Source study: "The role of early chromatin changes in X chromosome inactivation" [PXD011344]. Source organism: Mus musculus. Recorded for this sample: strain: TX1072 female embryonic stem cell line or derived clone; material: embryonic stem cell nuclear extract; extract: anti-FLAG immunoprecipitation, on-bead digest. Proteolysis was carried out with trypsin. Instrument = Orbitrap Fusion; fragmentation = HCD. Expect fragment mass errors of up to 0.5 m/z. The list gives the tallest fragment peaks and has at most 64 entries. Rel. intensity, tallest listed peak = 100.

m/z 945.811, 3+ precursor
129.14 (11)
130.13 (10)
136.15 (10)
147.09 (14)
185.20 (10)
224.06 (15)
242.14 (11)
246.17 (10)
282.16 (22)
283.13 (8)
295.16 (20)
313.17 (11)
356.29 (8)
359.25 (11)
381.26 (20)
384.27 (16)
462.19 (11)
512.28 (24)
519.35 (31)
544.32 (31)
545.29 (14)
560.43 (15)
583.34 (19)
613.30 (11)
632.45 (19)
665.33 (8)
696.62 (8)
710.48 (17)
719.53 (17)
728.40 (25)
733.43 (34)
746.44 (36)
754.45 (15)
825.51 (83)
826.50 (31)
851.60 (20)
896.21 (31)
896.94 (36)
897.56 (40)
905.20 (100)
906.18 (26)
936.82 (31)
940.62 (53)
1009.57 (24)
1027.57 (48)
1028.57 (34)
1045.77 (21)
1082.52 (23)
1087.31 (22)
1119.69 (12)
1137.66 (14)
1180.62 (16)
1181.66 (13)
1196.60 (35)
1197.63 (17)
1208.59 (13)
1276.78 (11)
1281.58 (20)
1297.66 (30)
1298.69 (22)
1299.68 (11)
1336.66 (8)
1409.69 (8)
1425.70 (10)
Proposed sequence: TTPPSVYPLAPGSAAQTNSM(diox)VTLGCLVK [fairly confident]
Modifications: dioxidation on M20
Elemental formula: C123H203N31O41S2
Theoretical neutral mass: 2834.4194 Da
Backbone bonds with an ion: 15 of 27
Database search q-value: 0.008
Fragment annotation:
  129.14 y1-H2O
  136.15 imm. Y
  147.09 y1
  185.20 b2-H2O
  246.17 y2
  282.16 b3-H2O
  359.25 y3
  462.19 y4
  519.35 y5
  583.34 b6
  632.45 y6
  728.40 b7-H2O
  733.43 y7
  746.44 b7
  825.51 b8-H2O
  826.50 b8-H2O iso1
  905.20 y18^2+
  940.62 y19^2+
  1009.57 b10-H2O
  1027.57 b10
  1028.57 b10 iso1
  1045.77 y21^2+
  1082.52 y10
  1196.60 y11
  1197.63 y11 iso1
  1297.66 y12
  1298.69 y12 iso1
  1425.70 y13